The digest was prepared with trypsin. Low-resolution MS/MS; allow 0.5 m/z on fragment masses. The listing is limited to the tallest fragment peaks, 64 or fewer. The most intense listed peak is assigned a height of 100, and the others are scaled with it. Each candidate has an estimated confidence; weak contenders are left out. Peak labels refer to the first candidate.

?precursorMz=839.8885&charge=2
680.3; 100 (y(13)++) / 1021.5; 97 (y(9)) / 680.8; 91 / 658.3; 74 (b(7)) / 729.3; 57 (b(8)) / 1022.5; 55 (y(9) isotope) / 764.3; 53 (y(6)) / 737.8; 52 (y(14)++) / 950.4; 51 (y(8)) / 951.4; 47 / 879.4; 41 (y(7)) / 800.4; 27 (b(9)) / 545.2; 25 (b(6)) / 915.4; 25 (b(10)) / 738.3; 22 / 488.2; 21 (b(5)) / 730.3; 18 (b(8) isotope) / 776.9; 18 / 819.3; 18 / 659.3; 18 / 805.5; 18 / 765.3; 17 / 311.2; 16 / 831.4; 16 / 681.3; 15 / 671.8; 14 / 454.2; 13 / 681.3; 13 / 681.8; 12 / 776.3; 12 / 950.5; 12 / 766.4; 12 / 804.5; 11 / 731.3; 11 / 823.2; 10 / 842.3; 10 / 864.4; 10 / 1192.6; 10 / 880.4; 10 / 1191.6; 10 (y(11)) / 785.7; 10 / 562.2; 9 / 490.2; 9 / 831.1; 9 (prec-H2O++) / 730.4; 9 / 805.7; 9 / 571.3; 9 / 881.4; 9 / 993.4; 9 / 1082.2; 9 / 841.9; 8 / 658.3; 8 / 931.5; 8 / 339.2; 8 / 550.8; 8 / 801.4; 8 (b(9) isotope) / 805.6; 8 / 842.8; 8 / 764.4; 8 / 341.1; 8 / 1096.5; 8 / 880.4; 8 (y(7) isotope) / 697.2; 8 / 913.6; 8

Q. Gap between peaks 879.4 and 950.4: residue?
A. Subtraction gives 71.0, which matches the residue mass of alanine (A) (71.0).

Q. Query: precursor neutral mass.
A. In daltons, 1677.762, from (m/z − 1.00728) × 2.

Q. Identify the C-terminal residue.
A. Arginine, R.

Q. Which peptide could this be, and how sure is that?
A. GFDPAGLAADPDTFER
Certainty: 99%
Lower-ranked matches: nothing close

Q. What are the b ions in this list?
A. b5, b6, b7, b8, b9 and b10.

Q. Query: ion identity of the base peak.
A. The signal at m/z 680.3 is annotated y(13)++: the last 13 residues (PAGLAADPDTFER), charge 2+.

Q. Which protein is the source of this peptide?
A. Light-harvesting complex I LH38 proteins (P08976), residues 24 to 39; the same sequence is also encoded elsewhere (other genes: 2).